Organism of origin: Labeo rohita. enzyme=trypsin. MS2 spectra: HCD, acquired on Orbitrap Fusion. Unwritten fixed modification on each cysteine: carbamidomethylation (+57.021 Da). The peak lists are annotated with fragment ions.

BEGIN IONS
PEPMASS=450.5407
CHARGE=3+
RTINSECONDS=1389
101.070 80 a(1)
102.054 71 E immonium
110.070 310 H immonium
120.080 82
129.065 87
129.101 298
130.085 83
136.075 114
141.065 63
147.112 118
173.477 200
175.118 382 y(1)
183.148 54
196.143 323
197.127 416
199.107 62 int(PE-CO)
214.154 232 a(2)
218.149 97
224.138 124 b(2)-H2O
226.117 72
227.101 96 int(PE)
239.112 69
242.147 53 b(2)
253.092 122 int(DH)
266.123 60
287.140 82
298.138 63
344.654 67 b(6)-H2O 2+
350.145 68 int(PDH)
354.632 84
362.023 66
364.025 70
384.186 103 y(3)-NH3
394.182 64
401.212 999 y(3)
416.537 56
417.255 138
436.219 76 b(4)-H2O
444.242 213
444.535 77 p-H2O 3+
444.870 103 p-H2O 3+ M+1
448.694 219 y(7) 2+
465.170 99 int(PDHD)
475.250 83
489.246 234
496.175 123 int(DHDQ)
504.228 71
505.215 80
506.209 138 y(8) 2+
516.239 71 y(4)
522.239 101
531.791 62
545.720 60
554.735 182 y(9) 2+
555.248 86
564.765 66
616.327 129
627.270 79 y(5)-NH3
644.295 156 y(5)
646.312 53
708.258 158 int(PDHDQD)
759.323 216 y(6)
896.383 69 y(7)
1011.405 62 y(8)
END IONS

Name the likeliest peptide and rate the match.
{"QLPDHDQDPER": 0.99}